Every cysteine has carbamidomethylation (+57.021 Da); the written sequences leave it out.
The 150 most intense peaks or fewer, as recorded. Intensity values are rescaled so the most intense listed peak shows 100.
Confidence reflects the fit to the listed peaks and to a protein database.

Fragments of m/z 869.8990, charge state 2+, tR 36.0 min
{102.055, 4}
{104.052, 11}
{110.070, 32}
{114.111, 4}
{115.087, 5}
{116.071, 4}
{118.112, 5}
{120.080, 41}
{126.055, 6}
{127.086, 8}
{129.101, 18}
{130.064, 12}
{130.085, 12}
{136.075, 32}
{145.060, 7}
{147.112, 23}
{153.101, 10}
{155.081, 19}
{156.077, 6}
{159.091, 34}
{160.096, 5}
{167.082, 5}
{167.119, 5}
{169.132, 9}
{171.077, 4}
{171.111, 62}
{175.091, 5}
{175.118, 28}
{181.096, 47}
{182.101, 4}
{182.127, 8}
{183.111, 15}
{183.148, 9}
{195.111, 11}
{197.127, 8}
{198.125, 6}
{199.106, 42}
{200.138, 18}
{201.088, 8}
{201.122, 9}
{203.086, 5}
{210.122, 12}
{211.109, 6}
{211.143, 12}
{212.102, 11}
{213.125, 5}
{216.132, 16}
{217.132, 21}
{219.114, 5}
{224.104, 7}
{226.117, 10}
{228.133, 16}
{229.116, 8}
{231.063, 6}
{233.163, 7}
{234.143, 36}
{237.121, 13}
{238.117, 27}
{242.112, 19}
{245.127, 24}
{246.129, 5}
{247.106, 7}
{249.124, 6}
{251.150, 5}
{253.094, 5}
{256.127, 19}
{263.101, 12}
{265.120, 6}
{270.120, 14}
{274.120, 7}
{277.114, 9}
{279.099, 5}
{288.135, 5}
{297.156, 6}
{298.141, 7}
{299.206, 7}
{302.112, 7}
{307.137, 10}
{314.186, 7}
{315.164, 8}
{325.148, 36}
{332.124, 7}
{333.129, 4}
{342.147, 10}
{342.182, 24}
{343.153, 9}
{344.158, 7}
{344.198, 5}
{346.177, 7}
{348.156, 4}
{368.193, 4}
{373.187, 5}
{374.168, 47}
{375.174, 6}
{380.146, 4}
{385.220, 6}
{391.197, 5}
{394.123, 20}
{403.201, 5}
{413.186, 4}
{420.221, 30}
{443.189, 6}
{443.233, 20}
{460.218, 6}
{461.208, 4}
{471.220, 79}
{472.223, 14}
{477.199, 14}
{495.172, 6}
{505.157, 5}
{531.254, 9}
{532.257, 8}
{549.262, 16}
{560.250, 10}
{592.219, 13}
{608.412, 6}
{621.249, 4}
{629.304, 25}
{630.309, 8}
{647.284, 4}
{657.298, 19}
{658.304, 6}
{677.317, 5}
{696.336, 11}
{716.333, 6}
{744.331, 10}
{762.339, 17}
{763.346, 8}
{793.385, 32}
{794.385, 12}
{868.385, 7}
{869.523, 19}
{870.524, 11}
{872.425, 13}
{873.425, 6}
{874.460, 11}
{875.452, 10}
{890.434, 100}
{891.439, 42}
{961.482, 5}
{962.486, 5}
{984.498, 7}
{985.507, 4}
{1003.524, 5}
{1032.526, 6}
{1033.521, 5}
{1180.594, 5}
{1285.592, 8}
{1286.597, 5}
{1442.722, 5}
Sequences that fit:
* SGPTYDDLPPFEWSK (prob. 99%)
Mods: none; Formula: C81H111N17O26; Mass error: -3.0 ppm; Matched intensity: 44%; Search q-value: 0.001; Observed mass: 1737.783 Da; Cleavage: one end was not made by the enzyme; Order not shown by the fragments: S1-G2, T4-D6
Interpreted peaks: y1 147.112; y2 234.143; y3 420.221; y4 549.262; y5 696.336; y6 793.385; y7 890.434; y8 1003.524; b2 145.060; b3 242.112; b6 621.249; y1-18 129.101; y1-17 130.085; y2-18 216.132; y4-18 531.254; y7-18 872.425; b3-18 224.104; b4-18 325.148; internal-GPT-18 238.117; internal-GPT 256.127; internal-PFE 374.168; internal-TYD 380.146; internal-YDD 394.123; internal-PPFE 471.220; internal-TYDD 495.172; internal-PFEW 560.250; internal-PTYDD 592.219; internal-PPFEW 657.298; internal-PPFEWS 744.331; imm. E 102.055; imm. F 120.080; imm. Y 136.075; imm. W 159.091; imm. W 13C 160.096; internal-PFE 13C 375.174; internal-PPFE 13C 472.223; internal-PPFEW 13C 658.304; y6 13C 794.385; y7-18 13C 873.425; y7 13C 891.439

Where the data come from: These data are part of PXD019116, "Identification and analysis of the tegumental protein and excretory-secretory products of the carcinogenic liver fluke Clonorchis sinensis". Species listed for the study: Rattus norvegicus and Clonorchis sinensis. Proteins in urea lysis buffer were acetone precipitated, reduced, alkylated and trypsin digested, then desalted on Strata X SPE. NanoLC (EASY-nLC 1000, C18) coupled to an LTQ Orbitrap Elite, data-dependent top-20 HCD. Experimental condition: time: adult stage. Digestion enzyme: trypsin. The data come from LTQ Orbitrap Elite.